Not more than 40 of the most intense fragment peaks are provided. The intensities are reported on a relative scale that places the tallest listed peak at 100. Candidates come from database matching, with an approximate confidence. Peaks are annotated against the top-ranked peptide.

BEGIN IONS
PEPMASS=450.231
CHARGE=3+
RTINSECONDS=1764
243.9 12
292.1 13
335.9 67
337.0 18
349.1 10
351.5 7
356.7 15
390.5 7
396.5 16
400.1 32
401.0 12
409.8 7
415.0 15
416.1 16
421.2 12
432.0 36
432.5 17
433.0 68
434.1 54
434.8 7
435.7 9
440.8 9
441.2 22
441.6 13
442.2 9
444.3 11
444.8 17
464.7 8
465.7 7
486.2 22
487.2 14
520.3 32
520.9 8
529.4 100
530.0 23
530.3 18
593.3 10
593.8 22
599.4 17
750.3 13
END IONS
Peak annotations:
349.1  y2 +C(pam)R
486.2  y3 +H
243.9  y3(2+)
599.4  y4 +I
356.7  y5(2+) +L
464.7  y7(2+) +SE
529.4  y8(2+) +E
593.8  y9(2+) +K
292.1  b2 +YK
750.3  b6
432.0  b7(2+) +I
421.2  b3 or y6(2+)
444.3  precursor-18(3+)
Proposed sequence: YKESELIHC(pam)R (prob. 0.75)

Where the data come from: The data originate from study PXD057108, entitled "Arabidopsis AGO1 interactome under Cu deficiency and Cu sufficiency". Sample from Arabidopsis thaliana. Seedlings grown 12 days on Cu-sufficient or Cu-deficient plates; TST-AGO1 complexes purified on Strep-Tactin XT; short SDS-PAGE, in-gel trypsin digestion, C18 desalting; nanoLC C18 60 min gradient, Orbitrap Fusion positive DDA Top50 with CID ion-trap MS/MS. Experimental condition: strain: Col-0; material: seedlings; time: 12 days growth; extract: Strep-Tactin affinity purification of TST-AGO1 complexes. Cleaved with trypsin. Spectra were recorded on Orbitrap Fusion using CID fragmentation. Fragment m/z values are accurate only to about 0.5.